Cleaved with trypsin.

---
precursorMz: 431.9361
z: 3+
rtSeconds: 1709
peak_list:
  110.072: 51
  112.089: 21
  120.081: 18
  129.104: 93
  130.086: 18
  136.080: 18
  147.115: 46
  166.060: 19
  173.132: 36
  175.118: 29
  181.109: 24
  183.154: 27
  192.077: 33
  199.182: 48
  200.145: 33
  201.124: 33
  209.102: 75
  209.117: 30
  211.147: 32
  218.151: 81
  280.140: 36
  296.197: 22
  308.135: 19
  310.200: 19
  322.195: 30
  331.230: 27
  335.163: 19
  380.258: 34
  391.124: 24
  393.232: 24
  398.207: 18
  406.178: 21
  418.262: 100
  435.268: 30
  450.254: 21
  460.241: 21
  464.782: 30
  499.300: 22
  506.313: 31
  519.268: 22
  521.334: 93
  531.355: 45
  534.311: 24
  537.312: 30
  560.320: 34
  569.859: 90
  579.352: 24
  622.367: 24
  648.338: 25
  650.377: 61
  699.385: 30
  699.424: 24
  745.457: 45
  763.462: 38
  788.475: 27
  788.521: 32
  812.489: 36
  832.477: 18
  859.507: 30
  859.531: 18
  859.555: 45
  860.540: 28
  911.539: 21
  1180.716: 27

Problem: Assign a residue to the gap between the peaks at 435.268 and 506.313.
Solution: A residue mass of 71.037, that of alanine (A), matches the observed gap of 71.045.

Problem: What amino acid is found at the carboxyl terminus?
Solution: It is lysine (K).

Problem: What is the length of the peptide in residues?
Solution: Number of residues: 13.

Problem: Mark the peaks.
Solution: 147.115 -> y1 +K | 218.151 -> y2 +A | 331.230 -> y3 +L | 418.262 -> y4 +S | 531.355 -> y5 +I | 788.475 -> y8 +GSL | 859.531 -> y9 +A | 534.311 -> y11^2 +AH | 1180.716 -> y12 +I | 435.268 -> b4 | 506.313 -> b5 +A | 129.104 -> y1-H2O | 130.086 -> y1-NH3 | 201.124 -> y2-NH3 | 199.182 -> a2 | 280.140 -> internal-AHA | 110.072 -> imm H

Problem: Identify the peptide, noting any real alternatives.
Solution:
1. LIAHAGSLISLAK (confidence 99%)

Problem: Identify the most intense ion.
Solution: Ion y4 is the peak at m/z 418.262: the last 4 residues (SLAK), charge 1+.

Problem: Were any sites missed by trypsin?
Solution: Zero missed sites.

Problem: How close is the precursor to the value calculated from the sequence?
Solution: The error is +3.7 ppm relative to the theoretical m/z of 431.9345.

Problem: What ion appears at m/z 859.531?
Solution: Assignment for m/z 859.531: y9, i.e. the last 9 residues (AGSLISLAK), charge 1+.